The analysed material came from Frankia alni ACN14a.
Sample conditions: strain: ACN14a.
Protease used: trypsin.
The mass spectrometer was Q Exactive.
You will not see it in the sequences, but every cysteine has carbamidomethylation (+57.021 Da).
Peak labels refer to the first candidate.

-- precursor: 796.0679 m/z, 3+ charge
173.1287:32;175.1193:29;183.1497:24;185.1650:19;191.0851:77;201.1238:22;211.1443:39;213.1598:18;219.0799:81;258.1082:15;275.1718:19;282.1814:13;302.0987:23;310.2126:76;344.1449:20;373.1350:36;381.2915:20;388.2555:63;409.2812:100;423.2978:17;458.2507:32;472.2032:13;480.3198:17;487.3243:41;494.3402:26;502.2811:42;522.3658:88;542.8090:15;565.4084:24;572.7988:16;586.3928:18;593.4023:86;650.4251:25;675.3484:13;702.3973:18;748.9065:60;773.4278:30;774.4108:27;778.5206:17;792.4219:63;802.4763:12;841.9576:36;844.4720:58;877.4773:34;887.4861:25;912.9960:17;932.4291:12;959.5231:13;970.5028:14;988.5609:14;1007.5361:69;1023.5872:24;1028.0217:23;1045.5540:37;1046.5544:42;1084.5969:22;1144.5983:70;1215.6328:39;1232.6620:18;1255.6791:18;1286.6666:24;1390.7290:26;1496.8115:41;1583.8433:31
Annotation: 175.12 (y1) | 502.28 (y4) | 702.40 (y6) | 773.43 (y7) | 844.47 (y8) | 1007.54 (y9) | 1144.60 (y10) | 572.80 (y10^2) | 1215.63 (y11) | 1286.67 (y12) | 1496.81 (y14) | 748.91 (y14^2) | 1583.84 (y15) | 792.42 (y15^2) | 841.96 (y16^2) | 877.48 (y17^2) | 913.00 (y18^2) | 970.50 (y19^2) | 1028.02 (y20^2) | 219.08 (b2) | 191.09 (a2) | 173.13 (internal TV-28) | 183.15 (internal PL-28) | 201.12 (internal TV) | 211.14 (internal PL) | 258.11 (internal DAA) | 282.18 (internal PLA) | 302.10 (internal DDA) | 344.14 (internal IDD) | 373.14 (internal DDAA)
Potential peptides:
1. SMIDDAAVSPLAAHYAATVPVMR | 99%
Mods: none; Elemental formula: C104H168N28O32S2; Calculated monoisotopic mass: 2385.1821 Da; Mass error: -0.1 ppm; Explained intensity: 51%; Backbone bonds with an ion: 17 of 22; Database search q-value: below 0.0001; From protein: Acyl-CoA hydratase (FRAAL0884, Q0RSB3); Species: Frankia alni